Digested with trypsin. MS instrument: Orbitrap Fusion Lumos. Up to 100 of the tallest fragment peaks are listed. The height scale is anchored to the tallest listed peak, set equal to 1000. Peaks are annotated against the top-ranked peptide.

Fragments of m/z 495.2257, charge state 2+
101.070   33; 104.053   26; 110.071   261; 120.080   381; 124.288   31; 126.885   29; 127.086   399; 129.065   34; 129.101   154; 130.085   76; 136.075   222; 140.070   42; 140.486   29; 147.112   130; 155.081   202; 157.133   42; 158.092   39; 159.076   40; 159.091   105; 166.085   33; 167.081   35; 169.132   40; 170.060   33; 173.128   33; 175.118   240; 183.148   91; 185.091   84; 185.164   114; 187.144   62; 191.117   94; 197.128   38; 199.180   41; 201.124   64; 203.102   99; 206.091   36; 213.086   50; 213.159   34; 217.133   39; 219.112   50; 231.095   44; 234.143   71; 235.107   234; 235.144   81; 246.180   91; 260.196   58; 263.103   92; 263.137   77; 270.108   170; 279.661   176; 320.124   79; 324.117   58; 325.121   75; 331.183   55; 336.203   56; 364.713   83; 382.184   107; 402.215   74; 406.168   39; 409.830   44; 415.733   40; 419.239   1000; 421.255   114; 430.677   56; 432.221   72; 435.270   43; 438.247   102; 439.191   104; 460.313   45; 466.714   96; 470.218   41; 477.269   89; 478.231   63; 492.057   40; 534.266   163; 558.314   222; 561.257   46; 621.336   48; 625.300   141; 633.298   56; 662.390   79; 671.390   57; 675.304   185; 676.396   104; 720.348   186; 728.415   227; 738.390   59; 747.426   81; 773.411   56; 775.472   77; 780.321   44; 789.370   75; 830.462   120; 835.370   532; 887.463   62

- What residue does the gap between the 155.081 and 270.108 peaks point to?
  The difference is 115.027, which corresponds to serine (S) with formylation, residue mass 115.027.

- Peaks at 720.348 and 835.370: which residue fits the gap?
  The residue mass of serine (S) with formylation is 115.027, which matches the gap of 115.022.

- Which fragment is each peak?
  y1 +R = 175.118, y3 +PF = 419.239, y4 +D = 534.266, y5 +W = 720.348, y6 +S[+27.9949] = 835.370, y7^2 +P = 466.714, b2 +GP = 155.081, b3 +S[+27.9949] = 270.108, y1-NH3 = 158.092, y3-NH3 = 402.215, a2 = 127.086, Imm-F = 120.080, Imm-W = 159.091

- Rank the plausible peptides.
  GPS[+27.9949]WDPFR
Conf.: 90%

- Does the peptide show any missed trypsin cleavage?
  Zero missed sites.